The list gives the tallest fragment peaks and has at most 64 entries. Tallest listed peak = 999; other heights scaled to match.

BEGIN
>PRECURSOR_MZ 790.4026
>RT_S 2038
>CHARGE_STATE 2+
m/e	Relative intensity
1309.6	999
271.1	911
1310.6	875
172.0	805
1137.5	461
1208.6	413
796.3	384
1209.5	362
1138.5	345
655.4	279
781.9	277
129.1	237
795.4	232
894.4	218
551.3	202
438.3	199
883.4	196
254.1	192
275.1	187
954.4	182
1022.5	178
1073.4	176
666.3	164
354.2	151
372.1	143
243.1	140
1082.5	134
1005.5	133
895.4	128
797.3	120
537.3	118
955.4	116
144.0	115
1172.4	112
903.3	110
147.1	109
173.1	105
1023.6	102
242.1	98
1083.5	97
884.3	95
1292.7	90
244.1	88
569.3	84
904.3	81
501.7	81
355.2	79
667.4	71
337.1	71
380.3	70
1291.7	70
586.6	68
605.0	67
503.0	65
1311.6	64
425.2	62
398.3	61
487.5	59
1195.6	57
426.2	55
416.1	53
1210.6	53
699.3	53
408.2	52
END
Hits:
- NGVTADQVEDLYKK (99%)
Modifications: none
Chemical formula: C68H110N18O25
Theoretical neutral mass: 1578.7890 Da
Mass error: +1.1 ppm
Matched intensity: 71%
Neutral mass: 1578.791 Da
Ion assignments:
m/z 129.1: y1-H2O
m/z 144.0: a2
m/z 147.1: y1
m/z 172.0: b2
m/z 243.1: a3
m/z 254.1: b3-NH3
m/z 271.1: b3
m/z 275.1: y2
m/z 354.2: b4-H2O
m/z 372.1: b4
m/z 425.2: b5-H2O
m/z 438.3: y3
m/z 551.3: y4
m/z 569.3: y9^2
m/z 605.0: y10^2
m/z 655.4: y11^2
m/z 666.3: y5
m/z 667.4: y5 M+1
m/z 795.4: y6
m/z 894.4: y7
m/z 895.4: y7 M+1
m/z 1005.5: y8-NH3
m/z 1022.5: y8
m/z 1023.6: y8 M+1
m/z 1137.5: y9
m/z 1138.5: y9 M+1
m/z 1208.6: y10
m/z 1209.5: y10 M+1
m/z 1291.7: y11-H2O
m/z 1309.6: y11
m/z 1310.6: y11 M+1

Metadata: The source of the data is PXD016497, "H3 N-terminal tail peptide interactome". The sample was prepared from Xenopus laevis. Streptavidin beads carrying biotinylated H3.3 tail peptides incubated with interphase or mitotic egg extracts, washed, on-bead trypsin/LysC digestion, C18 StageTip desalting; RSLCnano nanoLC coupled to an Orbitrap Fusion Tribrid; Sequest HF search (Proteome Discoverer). The sample: material: egg extract; extract: biotinylated H3.3 N-terminal tail peptide pull-down, streptavidin beads. Peptides were generated by digestion with trypsin. Fragmentation used: HCD. Fragment masses are of low resolution, good to about 0.5 m/z.